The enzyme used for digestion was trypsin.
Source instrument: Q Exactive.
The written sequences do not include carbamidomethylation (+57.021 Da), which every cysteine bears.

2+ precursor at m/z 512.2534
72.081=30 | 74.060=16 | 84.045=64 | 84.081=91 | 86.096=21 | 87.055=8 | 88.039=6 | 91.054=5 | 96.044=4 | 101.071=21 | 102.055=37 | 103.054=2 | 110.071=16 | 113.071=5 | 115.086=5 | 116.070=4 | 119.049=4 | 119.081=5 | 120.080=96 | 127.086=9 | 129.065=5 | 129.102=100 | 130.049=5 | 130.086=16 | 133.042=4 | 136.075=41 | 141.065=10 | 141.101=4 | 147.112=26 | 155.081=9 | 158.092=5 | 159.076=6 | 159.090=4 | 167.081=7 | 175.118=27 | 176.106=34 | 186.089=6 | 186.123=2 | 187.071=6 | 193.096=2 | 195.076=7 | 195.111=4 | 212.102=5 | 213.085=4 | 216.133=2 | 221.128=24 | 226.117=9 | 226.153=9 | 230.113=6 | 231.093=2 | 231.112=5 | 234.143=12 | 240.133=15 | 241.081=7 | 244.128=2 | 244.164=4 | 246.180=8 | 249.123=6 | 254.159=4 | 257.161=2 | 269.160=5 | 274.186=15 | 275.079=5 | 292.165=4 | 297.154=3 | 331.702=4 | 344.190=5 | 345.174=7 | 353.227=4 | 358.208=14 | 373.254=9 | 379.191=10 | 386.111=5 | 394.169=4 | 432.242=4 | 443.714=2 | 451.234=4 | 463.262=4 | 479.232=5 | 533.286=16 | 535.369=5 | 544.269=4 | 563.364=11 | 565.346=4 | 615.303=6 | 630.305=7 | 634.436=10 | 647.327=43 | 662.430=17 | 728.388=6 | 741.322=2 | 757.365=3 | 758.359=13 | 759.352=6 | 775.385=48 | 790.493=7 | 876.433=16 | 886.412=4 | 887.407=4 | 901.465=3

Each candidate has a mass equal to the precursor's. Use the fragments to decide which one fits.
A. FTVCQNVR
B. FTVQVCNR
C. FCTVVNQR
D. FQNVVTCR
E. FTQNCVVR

Option E, FTQNCVVR. Matched ions (b and y): 5 for A, 4 for B, 2 for C, 2 for D and 8 for E.

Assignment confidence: confident, 99%
Fragment ions: 120.08 immonium F | 84.05 immonium Q-NH3 | 775.39 y6 | 647.33 y5 | 72.08 immonium V | 175.12 y1 | 221.13 a2 | 101.07 immonium Q | 876.43 y7 | 533.29 y4 | 74.06 immonium T | 274.19 y2 | 758.36 y6-NH3 | 373.25 y3 | 87.06 immonium N | 630.31 y5-NH3 | 249.12 b2 | 231.11 b2-H2O | 158.09 y1-NH3 | 133.04 immonium C(cam) | 257.16 y2-NH3